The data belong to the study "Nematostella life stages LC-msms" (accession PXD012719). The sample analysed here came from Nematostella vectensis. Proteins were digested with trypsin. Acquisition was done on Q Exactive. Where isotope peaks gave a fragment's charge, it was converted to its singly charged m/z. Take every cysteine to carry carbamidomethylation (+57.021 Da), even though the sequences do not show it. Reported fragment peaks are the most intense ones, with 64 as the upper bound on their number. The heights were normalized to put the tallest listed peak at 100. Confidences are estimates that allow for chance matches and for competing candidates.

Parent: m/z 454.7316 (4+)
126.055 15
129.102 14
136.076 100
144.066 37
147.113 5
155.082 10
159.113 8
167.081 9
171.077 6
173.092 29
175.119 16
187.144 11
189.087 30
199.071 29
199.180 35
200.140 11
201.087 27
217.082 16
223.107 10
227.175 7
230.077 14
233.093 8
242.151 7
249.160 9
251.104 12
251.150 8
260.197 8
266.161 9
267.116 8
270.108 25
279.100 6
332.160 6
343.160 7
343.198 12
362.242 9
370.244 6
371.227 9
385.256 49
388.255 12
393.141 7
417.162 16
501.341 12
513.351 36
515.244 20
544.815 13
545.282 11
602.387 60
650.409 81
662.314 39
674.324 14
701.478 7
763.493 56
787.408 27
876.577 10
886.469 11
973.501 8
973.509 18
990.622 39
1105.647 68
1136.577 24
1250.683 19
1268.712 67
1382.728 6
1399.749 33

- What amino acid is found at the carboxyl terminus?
  Arginine, i.e. R.

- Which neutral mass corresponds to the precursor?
  1814.897 Da. Working: subtract the proton mass 1.00728 from the m/z, then multiply by 4.

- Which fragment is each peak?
  y1 (175.12); y3 (385.26); y4 (513.35); y5 (650.41); y6 (763.49); y7 (876.58); y8 (990.62); y9 (1105.65); y10 (1268.71); y11 (1399.75); b2 (217.08); b4 (417.16); y9-NH3++ (544.82); y11-NH3 (1382.73); b2-H2O (199.07); b3-H2O (270.11); a2 (189.09); int(TA-H2O) (155.08); int(TA) (173.09); int(IL-CO) (199.18); int(AE) (201.09); int(IL) (227.18); int(DN) (230.08); int(YD-CO) (251.10); int(LH) (251.15); int(HK) (266.16); int(YD) (279.10); int(DNI) (343.16); int(YDN) (393.14); imm. Y (136.08)

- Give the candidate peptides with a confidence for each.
  DTAEMYDNILHKPLR
Match probability: 99%

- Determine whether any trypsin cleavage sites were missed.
  None present.

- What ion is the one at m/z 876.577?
  The peak at m/z 876.577 is assigned to y7, which represents the last 7 residues (ILHKPLR), charge 1+.

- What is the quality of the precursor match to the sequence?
  Referenced to the computed m/z of 454.7319, the error is -0.7 ppm.

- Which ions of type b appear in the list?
  b2 and b4.